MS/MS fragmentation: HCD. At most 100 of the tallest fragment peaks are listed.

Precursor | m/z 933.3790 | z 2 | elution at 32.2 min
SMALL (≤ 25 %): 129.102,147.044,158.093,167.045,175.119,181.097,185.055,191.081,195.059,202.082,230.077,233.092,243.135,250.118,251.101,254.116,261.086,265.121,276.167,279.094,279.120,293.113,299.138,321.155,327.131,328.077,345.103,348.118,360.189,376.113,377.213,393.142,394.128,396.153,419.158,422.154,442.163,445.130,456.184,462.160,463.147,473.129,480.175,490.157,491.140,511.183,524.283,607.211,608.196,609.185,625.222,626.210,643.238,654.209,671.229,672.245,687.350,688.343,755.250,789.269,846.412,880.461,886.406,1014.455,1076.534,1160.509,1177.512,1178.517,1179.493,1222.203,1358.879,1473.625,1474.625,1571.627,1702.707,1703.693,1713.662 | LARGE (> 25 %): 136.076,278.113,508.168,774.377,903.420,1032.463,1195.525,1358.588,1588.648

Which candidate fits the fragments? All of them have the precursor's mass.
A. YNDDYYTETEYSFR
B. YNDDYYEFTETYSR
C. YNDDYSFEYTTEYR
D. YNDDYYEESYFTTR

YNDDYYEESYFTTR, choice D. Per candidate, the matched b and y ions number 11 for A, 12 for B, 10 for C and 16 for D.

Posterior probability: 0.99
Matched peaks: 1195.525 y9; 136.076 Y immonium; 1032.463 y8; 903.420 y7; 774.377 y6; 1358.588 y10; 1588.648 y12; 278.113 b2; 508.168 b4; 524.283 y4; 345.103 internal NDD; 1474.625 y11 M+1; 491.140 b4-NH3; 233.092 internal SY-H2O; 1473.625 y11; 377.213 y3; 230.077 internal ND; 393.142 b3; 687.350 y5; 261.086 b2-NH3; 175.119 y1; 376.113 b3-NH3; 643.238 a5; 671.229 b5; 250.118 a2; 276.167 y2; 1014.455 y8-H2O; 654.209 b5-NH3; 299.138 internal YY-CO; 442.163 internal DYY; 327.131 internal YY; 490.157 b4-H2O; 1177.512 y9-H2O; 1571.627 y12-NH3; 293.113 internal YE; 360.189 y3-NH3; 480.175 a4; 251.101 internal SY; 422.154 internal YEE; 158.093 y1-NH3; 202.082 internal ND-CO